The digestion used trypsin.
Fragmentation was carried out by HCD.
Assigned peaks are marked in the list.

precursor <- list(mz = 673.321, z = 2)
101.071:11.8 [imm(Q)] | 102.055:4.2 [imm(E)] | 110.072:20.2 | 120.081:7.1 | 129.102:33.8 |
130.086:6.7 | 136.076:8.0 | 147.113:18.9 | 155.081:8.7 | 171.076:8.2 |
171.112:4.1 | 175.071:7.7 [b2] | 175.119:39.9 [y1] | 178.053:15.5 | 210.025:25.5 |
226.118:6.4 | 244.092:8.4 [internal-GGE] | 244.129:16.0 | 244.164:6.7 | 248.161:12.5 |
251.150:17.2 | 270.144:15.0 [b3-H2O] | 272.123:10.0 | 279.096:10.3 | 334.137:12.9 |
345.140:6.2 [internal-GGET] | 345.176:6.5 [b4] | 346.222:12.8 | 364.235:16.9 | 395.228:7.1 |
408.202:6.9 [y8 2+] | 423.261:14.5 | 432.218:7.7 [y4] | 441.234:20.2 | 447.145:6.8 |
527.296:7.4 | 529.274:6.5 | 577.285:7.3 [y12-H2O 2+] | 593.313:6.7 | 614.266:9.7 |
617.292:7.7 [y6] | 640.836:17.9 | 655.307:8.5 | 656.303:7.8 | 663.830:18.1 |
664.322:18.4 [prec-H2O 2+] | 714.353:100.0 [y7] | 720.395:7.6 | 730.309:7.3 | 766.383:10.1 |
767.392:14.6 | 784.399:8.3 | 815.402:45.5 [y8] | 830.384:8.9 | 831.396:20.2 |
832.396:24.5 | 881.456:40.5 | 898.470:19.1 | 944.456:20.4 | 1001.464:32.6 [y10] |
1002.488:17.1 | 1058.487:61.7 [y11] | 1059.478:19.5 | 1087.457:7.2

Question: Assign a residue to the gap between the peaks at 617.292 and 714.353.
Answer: The residue matching the gap of 97.061 is proline (P), residue mass 97.053.

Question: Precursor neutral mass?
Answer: Using (m/z − 1.00728) × 2, the mass is 1344.627 Da.

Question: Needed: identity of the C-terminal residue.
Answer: Arginine, symbol R.

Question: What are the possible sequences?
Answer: SSLGGETPGQAAN(deam)R, secure, 98%

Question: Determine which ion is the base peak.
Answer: The ion observed at m/z 714.353 is y7. It represents the last 7 residues (PGQAANR), charge 1+.

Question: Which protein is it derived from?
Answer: Dickkopf-related protein 2 (DKK2, Q9UBU2), residues 40 to 53.

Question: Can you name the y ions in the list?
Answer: y1, y4, y6, y7, y8, y10 and y11.